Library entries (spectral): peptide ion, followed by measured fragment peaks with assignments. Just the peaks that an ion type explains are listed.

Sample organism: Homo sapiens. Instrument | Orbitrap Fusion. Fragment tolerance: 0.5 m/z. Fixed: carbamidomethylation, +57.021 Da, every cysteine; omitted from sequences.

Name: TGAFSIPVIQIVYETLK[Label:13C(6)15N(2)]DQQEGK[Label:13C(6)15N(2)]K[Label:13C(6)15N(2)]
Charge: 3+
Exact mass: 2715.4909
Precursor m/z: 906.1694
159.03 = 0.24 "b2"
230.09 = 0.31 "b3"
348.17 = 0.08 "y3"
446.15 = 0.08 "b5-H2O"
674.19 = 0.12 "b7"
733.36 = 0.11 "y6"
848.41 = 0.15 "y7"
916.19 = 0.08 "y15²⁺"
972.76 = 0.20 "y16²⁺"
984.52 = 0.12 "y8"
1070.87 = 1.00 "y18²⁺"
1170.87 = 0.10 "y20²⁺"
1198.66 = 0.12 "y10"
1199.61 = 0.08 "y10 isotope"
1327.61 = 0.09 "y11"
1490.71 = 0.21 "y12"
1491.71 = 0.17 "y12 isotope"
1589.72 = 0.14 "y13"
1590.78 = 0.16 "y13 isotope"
1702.76 = 0.08 "y14"
1703.79 = 0.07 "y14 isotope"
END
Assignment confidence: confident, 99%

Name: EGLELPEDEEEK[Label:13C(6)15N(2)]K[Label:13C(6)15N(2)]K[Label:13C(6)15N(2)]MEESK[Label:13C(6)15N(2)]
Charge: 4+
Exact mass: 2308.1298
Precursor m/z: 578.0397
169.07 = 0.07 "b2-H2O"
187.10 = 0.10 "b2"
215.16 = 0.21 "b4²⁺"
224.09 = 0.06 "y2-H2O"
242.13 = 0.34 "y2"
282.10 = 0.15 "b3-H2O"
300.10 = 0.06 "b3"
353.16 = 0.07 "y3-H2O"
371.17 = 0.06 "y3"
411.19 = 0.16 "b4-H2O"
500.35 = 0.05 "y4"
590.12 = 1.00 "y14³⁺"
631.26 = 0.12 "y5"
632.22 = 0.05 "y5 isotope"
649.47 = 0.07 "y10²⁺"
713.96 = 0.10 "y11²⁺"
762.55 = 0.12 "y12-H2O²⁺"
767.40 = 0.18 "y6"
835.74 = 0.31 "y13²⁺"
884.52 = 0.45 "y14²⁺"
903.49 = 0.14 "y7"
904.47 = 0.06 "y7 isotope"
1039.56 = 0.07 "y8"
END
Assignment confidence: confident, 99%

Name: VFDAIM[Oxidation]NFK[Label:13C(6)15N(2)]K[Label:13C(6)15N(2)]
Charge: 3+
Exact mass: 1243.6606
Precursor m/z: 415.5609
120.05 = 1.00 "imm F"
137.10 = 0.24 "y1-H2O"
155.08 = 0.08 "y1"
217.09 = 0.10 "b4²⁺"
219.09 = 0.12 "a2"
291.20 = 0.06 "y2"
334.12 = 0.06 "a3"
438.25 = 0.05 "y3"
552.27 = 0.05 "y4"
699.39 = 0.08 "y5"
700.33 = 0.04 "y5 isotope"
END
Assignment confidence: confident, 98%

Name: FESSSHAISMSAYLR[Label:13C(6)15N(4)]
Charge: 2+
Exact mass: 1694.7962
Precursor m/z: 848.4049
185.04 = 0.41 "y1"
249.10 = 0.27 "a2"
277.13 = 0.27 "b2"
579.78 = 0.29 "y10²⁺"
619.35 = 0.17 "y5"
647.24 = 0.16 "a6"
657.27 = 0.14 "b6-H2O"
675.33 = 0.22 "b6"
710.36 = 0.21 "y13²⁺"
746.23 = 0.29 "b7"
747.21 = 0.11 "b7 isotope"
750.32 = 0.22 "y6"
837.42 = 0.82 "y7"
838.45 = 0.30 "y7 isotope"
859.39 = 0.13 "b8"
950.48 = 0.87 "y8"
951.44 = 0.32 "y8 isotope"
1021.50 = 1.00 "y9"
1022.53 = 0.41 "y9 isotope"
1158.53 = 0.33 "y10"
1159.52 = 0.17 "y10 isotope"
1245.53 = 0.18 "y11"
1246.56 = 0.11 "y11 isotope"
1419.59 = 0.16 "y13"
1420.55 = 0.11 "y13 isotope"
END
Assignment confidence: confident, 99%

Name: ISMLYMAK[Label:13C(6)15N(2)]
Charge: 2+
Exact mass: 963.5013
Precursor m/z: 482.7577
104.08 = 0.71 "imm M"
136.07 = 0.75 "imm Y"
155.06 = 0.59 "y1"
173.16 = 0.91 "a2"
183.09 = 0.15 "b2-H2O"
201.13 = 0.56 "b2"
208.14 = 0.22 "y2-H2O"
226.14 = 0.91 "y2"
314.12 = 0.28 "b3-H2O"
332.11 = 0.90 "b3"
357.16 = 0.88 "y3"
358.14 = 0.21 "y3 isotope"
445.23 = 0.13 "b4"
520.24 = 0.82 "y4"
521.20 = 0.20 "y4 isotope"
633.37 = 0.54 "y5"
634.30 = 0.14 "y5 isotope"
764.34 = 0.45 "y6"
765.37 = 0.19 "y6 isotope"
851.44 = 1.00 "y7"
852.38 = 0.33 "y7 isotope"
END
Assignment confidence: confident, 99%

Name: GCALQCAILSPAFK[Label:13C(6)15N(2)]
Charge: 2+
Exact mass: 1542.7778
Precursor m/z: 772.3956
137.07 = 0.23 "y1-H2O"
155.09 = 0.17 "y1"
218.07 = 0.38 "b2"
284.20 = 0.11 "y2-H2O"
289.01 = 0.82 "b3"
302.20 = 0.32 "y2"
374.19 = 0.15 "a4"
402.12 = 0.21 "b4"
470.23 = 1.00 "y4"
471.28 = 0.22 "y4 isotope"
557.27 = 0.82 "y5"
558.23 = 0.15 "y5 isotope"
670.34 = 0.57 "y6"
671.33 = 0.12 "y6 isotope"
783.42 = 0.28 "y7"
784.36 = 0.12 "y7 isotope"
854.48 = 0.47 "y8"
855.43 = 0.15 "y8 isotope"
1014.51 = 0.57 "y9"
1015.50 = 0.24 "y9 isotope"
1125.49 = 0.26 "y10-NH3"
1126.55 = 0.14 "y10-NH3 isotope"
1142.51 = 0.35 "y10"
1143.48 = 0.23 "y10 isotope"
1255.69 = 0.21 "y11"
END
Assignment confidence: confident, 99%